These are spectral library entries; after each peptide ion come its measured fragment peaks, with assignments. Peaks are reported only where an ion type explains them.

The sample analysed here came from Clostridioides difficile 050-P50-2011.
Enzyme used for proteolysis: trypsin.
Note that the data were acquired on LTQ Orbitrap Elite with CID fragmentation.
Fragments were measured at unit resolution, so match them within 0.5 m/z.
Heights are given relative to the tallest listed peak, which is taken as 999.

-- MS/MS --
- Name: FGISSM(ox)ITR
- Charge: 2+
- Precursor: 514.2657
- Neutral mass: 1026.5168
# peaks
175.1[72] (y1)
205.1[103] (b2)
276.2[86] (y2)
318.3[143] (b3)
387.3[75] (b4-H2O)
389.3[71] (y3)
405.3[46] (b4)
412.2[196] (y7 2+)
492.4[41] (b5)
505.5[400] (precursor-H2O 2+)
623.4[275] (y5)
624.4[88] (y5 M+1)
710.4[999] (y6)
711.4[263] (y6 M+1)
752.4[66] (b7)
823.5[98] (y7)
824.5[52] (y7 M+1)
853.5[77] (b8)
880.6[107] (y8)
881.6[69] (y8 M+1)
Chance of being right: 0.99

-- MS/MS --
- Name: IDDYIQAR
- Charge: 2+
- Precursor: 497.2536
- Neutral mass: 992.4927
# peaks
229.1[232] (b2)
246.2[110] (y2)
344.3[170] (b3)
374.2[501] (y3)
375.3[92] (y3 M+1)
487.5[851] (y4)
488.5[999] (precursor-H2O 2+)
507.2[165] (b4)
620.5[203] (b5)
650.4[221] (y5)
765.5[994] (y6)
766.4[354] (y6 M+1)
880.6[240] (y7)
881.6[110] (y7 M+1)
Chance of being right: 0.99